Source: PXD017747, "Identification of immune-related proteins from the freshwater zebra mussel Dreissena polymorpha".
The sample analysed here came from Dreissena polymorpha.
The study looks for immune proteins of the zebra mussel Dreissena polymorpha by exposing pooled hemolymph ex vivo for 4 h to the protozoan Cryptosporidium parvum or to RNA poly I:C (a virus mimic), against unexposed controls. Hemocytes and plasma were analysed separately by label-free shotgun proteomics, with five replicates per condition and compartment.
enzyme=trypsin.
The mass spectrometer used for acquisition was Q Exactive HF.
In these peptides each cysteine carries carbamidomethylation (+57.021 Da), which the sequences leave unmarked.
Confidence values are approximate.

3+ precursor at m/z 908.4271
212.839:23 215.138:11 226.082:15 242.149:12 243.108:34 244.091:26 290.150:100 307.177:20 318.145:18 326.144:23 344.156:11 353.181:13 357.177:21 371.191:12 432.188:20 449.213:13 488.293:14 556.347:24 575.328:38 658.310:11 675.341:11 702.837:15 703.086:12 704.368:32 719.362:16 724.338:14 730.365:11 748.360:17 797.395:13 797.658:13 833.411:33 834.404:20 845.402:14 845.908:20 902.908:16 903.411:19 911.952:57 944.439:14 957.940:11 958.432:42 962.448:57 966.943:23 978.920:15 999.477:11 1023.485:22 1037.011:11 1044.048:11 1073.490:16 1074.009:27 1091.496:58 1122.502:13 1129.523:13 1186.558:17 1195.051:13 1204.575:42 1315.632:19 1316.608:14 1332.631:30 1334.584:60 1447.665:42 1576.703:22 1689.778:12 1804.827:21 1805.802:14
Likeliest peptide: K[+43.0058]YNQTIQDLEDQLEEEESGRQK, medium / [+43.0058]-KYNQTIQDLEDQLEEEESGRQK, very low
Too few site-determining ions to place the modification firmly.
Protein match: Myosin motor domain-containing protein (DPMN_026642, A0A9D4RDQ0)
Precursor neutral mass: 2722.259 Da
Fragment ions (first sequence):
212.839 23 none
215.138 11 internal TI
226.082 15 none
242.149 12 internal IQ
243.108 34 internal NQ
244.091 26 internal QD
290.150 100 none
307.177 20 a2
318.145 18 b2-NH3
326.144 23 internal NQT-H2O
344.156 11 internal NQT
353.181 13 internal QLE-H2O
357.177 21 internal IQD
371.191 12 internal QLE
432.188 20 b3-NH3
449.213 13 b3
488.293 14 y4
556.347 24 none
575.328 38 y5
658.310 11 y11-NH3++
675.341 11 none
702.837 15 none
703.086 12 none
704.368 32 y6
719.362 16 none
724.338 14 y12++
730.365 11 none
748.360 17 none
797.395 13 none
797.658 13 none
833.411 33 y7
834.404 20 none
845.402 14 y14++
845.908 20 y14++ iso1
902.908 16 y15++
903.411 19 y15++ iso1
911.952 57 none
944.439 14 y8-H2O
957.940 11 y16-H2O++
958.432 42 y16-NH3++
962.448 57 y8
966.943 23 y16++
978.920 15 none
999.477 11 none
1023.485 22 y17++
1037.011 11 none
1044.048 11 none
1073.490 16 y9-H2O
1074.009 27 y18++
1091.496 58 y9
1122.502 13 none
1129.523 13 y19-NH3++
1186.558 17 y10-H2O
1195.051 13 y20++
1204.575 42 y10
1315.632 19 y11-NH3
1316.608 14 none
1332.631 30 y11
1334.584 60 none
1447.665 42 y12
1576.703 22 y13
1689.778 12 y14
1804.827 21 y15
1805.802 14 none